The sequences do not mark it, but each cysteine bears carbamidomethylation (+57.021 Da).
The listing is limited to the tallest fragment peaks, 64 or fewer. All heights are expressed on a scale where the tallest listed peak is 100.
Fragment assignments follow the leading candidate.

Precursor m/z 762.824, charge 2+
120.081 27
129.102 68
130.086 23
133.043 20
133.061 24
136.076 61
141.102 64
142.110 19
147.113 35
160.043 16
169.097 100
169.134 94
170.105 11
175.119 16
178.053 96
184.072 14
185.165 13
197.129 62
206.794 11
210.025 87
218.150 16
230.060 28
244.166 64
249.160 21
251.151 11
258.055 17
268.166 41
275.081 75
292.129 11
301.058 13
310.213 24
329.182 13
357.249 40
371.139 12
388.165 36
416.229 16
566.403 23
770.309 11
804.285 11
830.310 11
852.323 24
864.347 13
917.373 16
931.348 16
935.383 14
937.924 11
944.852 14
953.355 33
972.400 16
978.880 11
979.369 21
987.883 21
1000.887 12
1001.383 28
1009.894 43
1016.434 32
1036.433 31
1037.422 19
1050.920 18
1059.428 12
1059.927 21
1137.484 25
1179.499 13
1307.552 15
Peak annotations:
120.08 immonium F
133.04 a1
258.06 b2-NH3
275.08 b2
371.14 b3-NH3
388.17 b3
416.23 y3
864.35 y6
935.38 y7
1036.43 y8
1137.48 y9
Likeliest peptide: CNLTTACCQHLF
Posterior probability: 0.99
Also possible: nothing close
Mods: only the fixed ones; Molecular formula: C62H97N19O20S3; Monoisotopic mass: 1523.6319 Da; Share of listed intensity explained: 16%; Bond coverage: 6 of 11; Source protein: NACHT, LRR and PYD domains-containing protein 13 (NLRP13, Q86W25); Location: 990-1001; Organism: Homo sapiens; Observed mass: 1523.633 Da; Specificity: one end was not made by the enzyme

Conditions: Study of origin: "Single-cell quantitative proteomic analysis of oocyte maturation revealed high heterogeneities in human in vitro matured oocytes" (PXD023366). Organism: Homo sapiens. Sample conditions: material: oocyte (single cell); time: germinal vesicle stage; treatment: none (immature). Proteins were cut into peptides with trypsin. Acquisition: HCD on Q Exactive HF.